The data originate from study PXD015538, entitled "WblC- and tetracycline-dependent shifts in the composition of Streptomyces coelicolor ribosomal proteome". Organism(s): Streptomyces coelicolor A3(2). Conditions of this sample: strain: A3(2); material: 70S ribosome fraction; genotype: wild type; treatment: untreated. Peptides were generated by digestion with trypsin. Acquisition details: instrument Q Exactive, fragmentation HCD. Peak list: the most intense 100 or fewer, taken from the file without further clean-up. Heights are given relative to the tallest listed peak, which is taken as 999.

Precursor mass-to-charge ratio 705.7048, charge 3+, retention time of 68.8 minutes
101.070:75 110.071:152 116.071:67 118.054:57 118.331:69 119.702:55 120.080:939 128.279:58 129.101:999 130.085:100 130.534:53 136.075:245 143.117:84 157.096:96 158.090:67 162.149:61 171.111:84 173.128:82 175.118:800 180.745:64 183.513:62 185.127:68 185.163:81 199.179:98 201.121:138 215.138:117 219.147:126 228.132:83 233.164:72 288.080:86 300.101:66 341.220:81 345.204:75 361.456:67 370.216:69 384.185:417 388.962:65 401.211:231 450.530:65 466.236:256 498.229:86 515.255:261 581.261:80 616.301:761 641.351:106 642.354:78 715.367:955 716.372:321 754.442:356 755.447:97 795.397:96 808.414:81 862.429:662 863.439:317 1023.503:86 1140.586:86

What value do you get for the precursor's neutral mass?
Mass (neutral) 2114.093 Da, computed as (m/z − 1.00728) × 3.

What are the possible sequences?
LGDKVQLVGDDLFVTNPER
Confidence in the match: 99%

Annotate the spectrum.
175.118	y1+
401.211	y3+
515.255	y4+
616.301	y5+
715.367	y6+
862.429	y7+
171.111	b2+
641.351	b6+
754.442	b7+
1140.586	b11+
158.090	y1-NH3+
384.185	y3-NH3+
498.229	y4-NH3+
143.117	a2+
129.101	internal VG-CO
157.096	internal VG
173.128	internal VT-CO
201.121	internal VT
228.132	internal VQ
288.080	internal GDD
101.070	immonium Q
120.080	immonium F
642.354	b6+ 13C
716.372	y6+ 13C
755.447	b7+ 13C
863.439	y7+ 13C

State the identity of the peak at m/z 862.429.
The peak at m/z 862.429 is y7+: the last 7 residues (FVTNPER), charge 1+.

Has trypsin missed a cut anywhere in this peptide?
Yes, 1; the enzyme did not cut after K4.

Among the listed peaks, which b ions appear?
b2, b6, b7 and b11.